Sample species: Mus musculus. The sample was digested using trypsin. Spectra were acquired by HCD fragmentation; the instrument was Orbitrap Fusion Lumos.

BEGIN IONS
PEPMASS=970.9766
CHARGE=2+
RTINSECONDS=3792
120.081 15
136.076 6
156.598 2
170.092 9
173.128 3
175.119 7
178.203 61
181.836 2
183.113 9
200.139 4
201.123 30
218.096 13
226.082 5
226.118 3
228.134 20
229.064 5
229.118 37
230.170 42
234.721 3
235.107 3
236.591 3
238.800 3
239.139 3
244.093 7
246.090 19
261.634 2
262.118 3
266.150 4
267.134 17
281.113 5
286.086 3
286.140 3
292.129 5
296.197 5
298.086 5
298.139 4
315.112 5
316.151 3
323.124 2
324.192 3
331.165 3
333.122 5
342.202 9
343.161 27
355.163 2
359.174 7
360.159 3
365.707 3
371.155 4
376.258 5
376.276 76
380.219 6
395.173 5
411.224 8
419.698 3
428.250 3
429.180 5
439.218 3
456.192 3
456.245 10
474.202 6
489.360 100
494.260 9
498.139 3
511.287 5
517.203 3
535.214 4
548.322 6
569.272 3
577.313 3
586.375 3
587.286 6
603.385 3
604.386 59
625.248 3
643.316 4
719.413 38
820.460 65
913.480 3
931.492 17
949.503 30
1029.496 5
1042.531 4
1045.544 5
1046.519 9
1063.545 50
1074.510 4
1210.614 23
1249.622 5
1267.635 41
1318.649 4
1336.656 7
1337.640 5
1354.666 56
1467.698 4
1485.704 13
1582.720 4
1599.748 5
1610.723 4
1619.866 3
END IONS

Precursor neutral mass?
A neutral mass of 1939.939 Da follows from (m/z − 1.00728) × 2.

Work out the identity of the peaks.
376.276 y1 +K(tmt) | 489.360 y2 +L | 604.386 y3 +D | 719.413 y4 +D | 820.460 y5 +T | 949.503 y6 +E | 1063.545 y7 +N | 1210.614 y8 +F | 1267.635 y9 +G | 1354.666 y10 +S | 1485.704 y11 +M | 1599.748 y12 +N | 229.118 b2 +ID | 342.202 b3 +I | 456.245 b4 +N | 587.286 b5 +M | 586.375 y3-H2O | 931.492 y6-H2O | 1045.544 y7-H2O | 1046.519 y7-NH3 | 1249.622 y9-H2O | 1336.656 y10-H2O | 1337.640 y10-NH3 | 1467.698 y11-H2O | 1582.720 y12-NH3 | 324.192 b3-H2O | 439.218 b4-NH3 | 569.272 b5-H2O | 201.123 a2 | 428.250 a4 | 200.139 int(IN-CO) | 218.096 int(NM-CO) | 226.082 int(NE-H2O) | 228.134 int(IN) | 244.093 int(NE) | 246.090 int(NM) | 262.118 int(FN) | 292.129 int(SGF) | 315.112 int(NMS-H2O) | 333.122 int(NMS) | 343.161 int(DIN) | 359.174 int(INM) | 474.202 int(DINM) | 120.081 F immonium | 230.170 cleaved tag

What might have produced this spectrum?
1. IDINMSGFNETDDLK(tmt) [confident]

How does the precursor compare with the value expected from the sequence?
Referenced to the computed m/z of 970.9773, the error is -0.7 ppm.

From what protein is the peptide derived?
Plastin-3 (Pls3, Q99K51), residues 321 to 335.